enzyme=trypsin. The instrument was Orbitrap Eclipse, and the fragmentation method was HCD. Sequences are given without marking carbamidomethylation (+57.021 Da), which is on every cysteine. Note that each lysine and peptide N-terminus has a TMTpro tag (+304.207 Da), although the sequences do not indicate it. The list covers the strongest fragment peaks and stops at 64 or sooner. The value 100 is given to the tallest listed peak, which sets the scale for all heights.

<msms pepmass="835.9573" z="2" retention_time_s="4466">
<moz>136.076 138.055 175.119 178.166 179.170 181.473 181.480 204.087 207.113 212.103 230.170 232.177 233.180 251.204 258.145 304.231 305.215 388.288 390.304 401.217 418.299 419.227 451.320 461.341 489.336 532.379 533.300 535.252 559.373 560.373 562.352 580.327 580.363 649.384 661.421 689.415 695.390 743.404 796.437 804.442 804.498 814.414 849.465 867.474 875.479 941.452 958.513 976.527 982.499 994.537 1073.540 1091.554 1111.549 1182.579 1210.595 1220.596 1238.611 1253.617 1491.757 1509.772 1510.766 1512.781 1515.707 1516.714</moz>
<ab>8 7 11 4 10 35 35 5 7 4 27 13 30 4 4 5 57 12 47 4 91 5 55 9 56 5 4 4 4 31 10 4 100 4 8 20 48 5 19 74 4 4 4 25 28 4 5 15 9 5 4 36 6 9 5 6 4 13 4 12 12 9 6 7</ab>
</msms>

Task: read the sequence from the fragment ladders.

Precursor m/z = 835.9573, charge = 2+, neutral mass = 1669.900 Da.

y ladder as read from the C-terminus, with water plus a proton (19.018) as the base:
y1 451.320: +432.302 = K(+304.21)
y2 580.363: +129.043 = E
y3 695.390: +115.027 = a gap consistent with D
y4 796.437: +101.047 = T
y5 867.474: +71.037 = A
y6 982.499: +115.025 = D
y7 1111.549: +129.050 = E
y8 1182.579: +71.030 = A
y9 1253.617: +71.038 = A
Between the last y ion and the whole peptide (MH+): 417.29 = L/I with the terminal +304.21

Start at 1.007 (a proton) and follow the b series from the N-terminus:
b1 418.299: +417.292 = L/I with the terminal +304.21
b2 489.336: +71.037 = A
b3 560.373: +71.037 = A
b4 689.415: +129.042 = E
b5 804.442: +115.027 = D
b6 875.479: +71.037 = A
b7 976.527: +101.048 = T
b8 1091.554: +115.027 = a gap consistent with D
b9 1220.596: +129.042 = E
Last b -> MH+ - H2O (whole peptide): 432.30 = K(+304.21)

Sequence with mass gaps: LAAEDAT<115.027>EK. L = Leu or Ile.

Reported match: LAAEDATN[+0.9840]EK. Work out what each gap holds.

N[+0.9840] weighs 115.027, for the gap of 115.027.
Calculated mass 1669.902 Da; observed 1669.900 Da.

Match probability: 99%
Assignments: 305.215 tag ion, 390.304 a1, 418.299 b1, 451.320 y1, 461.341 a2, 489.336 b2, 532.379 a3, 560.373 b3, 562.352 y2-H2O, 580.363 y2, 661.421 a4, 689.415 b4, 695.390 y3, 796.437 y4, 804.442 b5, 849.465 y5-H2O, 867.474 y5, 875.479 b6, 958.513 b7-H2O, 976.527 b7, 982.499 y6, 1073.540 b8-H2O, 1091.554 b8, 1111.549 y7, 1182.579 y8, 1220.596 b9, 1253.617 y9